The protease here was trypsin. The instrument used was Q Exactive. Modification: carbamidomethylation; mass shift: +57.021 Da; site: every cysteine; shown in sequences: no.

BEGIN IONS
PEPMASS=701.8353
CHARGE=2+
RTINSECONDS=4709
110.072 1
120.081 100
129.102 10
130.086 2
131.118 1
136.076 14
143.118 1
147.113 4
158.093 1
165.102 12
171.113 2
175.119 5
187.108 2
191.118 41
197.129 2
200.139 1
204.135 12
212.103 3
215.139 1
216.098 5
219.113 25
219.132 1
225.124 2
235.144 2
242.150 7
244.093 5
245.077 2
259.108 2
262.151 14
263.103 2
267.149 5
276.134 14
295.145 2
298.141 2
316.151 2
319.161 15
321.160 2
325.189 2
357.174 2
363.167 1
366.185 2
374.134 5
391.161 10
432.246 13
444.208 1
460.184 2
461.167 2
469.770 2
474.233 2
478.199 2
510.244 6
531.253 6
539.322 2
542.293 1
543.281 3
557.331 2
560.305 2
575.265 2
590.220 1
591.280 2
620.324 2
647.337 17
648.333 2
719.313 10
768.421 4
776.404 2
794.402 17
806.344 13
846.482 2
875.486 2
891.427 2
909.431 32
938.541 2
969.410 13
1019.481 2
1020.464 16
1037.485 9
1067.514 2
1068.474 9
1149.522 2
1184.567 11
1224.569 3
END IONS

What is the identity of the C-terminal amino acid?
Lysine (K).

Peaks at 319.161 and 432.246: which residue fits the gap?
Gap 113.085: leucine or isoleucine (L/I), residue mass 113.084.

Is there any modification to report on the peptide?
Modifications to report: none.

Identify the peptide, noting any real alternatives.
AFFQDFSQLDGK 99%

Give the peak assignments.
120.08: immonium F; 129.10: y1-H2O; 130.09: y1-NH3; 147.11: y1; 187.11: y2-NH3; 191.12: a2; 204.14: y2; 216.10: internal SQ; 219.11: b2; 242.15: internal QL; 244.09: internal QD; 263.10: internal DF; 267.15: internal FF-CO; 276.13: internal FQ; 295.15: internal FF; 319.16: y3; 357.17: internal QLD; 363.17: internal FSQ; 366.19: b3; 391.16: internal FQD; 432.25: y4; 444.21: internal SQLD; 510.24: y9-H2O++; 542.29: y5-H2O; 543.28: y5-NH3; 560.31: y5; 647.34: y6; 794.40: y7; 891.43: y8-H2O; 909.43: y8; 1019.48: y9-H2O; 1020.46: y9-NH3; 1037.49: y9; 1184.57: y10

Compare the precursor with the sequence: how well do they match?
With a calculated m/z of 701.8355, the error comes to -0.3 ppm.